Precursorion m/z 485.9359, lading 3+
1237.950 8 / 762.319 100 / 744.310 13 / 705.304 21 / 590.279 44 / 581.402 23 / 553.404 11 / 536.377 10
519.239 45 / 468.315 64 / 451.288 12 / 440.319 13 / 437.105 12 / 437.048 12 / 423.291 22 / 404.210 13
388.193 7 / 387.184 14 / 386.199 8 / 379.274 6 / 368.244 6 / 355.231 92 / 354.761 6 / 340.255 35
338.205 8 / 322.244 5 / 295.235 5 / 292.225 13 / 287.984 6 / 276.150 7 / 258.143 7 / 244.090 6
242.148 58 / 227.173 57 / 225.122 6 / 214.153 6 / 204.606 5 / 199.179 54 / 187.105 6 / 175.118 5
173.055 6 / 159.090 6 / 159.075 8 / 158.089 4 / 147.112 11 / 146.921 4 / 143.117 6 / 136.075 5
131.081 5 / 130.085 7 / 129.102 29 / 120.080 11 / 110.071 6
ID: ILLQLLGDADQEK
Match confidence: high, 99%
Calculated monoisotopic mass: 1454.7981 Da | Precursor mass error: -8.4 ppm | Cleavages seen: 11 of 12 | Protein match: Testis-expressed protein 13A (TEX13A, Q9BXU3) | Residues: 244-256 | Species: Homo sapiens | Measured neutral mass: 1454.786 Da
Identified fragments:
ion	m/z
y(1)	147.112
y(2)	276.150
y(3)	404.210
y(4)	519.239
y(5)	590.279
y(6)	705.304
y(7)	762.319
b(2)	227.173
b(3)	340.255
b(4)	468.315
b(5)	581.402
y(1)-H2O	129.102
y(1)-NH3	130.085
y(2)-H2O	258.143
y(3)-H2O	386.199
y(3)-NH3	387.184
y(7)-H2O	744.310
b(3)-H2O	322.244
b(4)-NH3	451.288
a(2)	199.179
a(4)	440.319
a(5)	553.404
internal-GD	173.055
internal-LQ-CO	214.153
internal-LQ	242.148
internal-DQ	244.090
internal-LLQ	355.231

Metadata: Taxon: Homo sapiens. Digestion of the proteins employed trypsin. MS2 fragmentation method: HCD.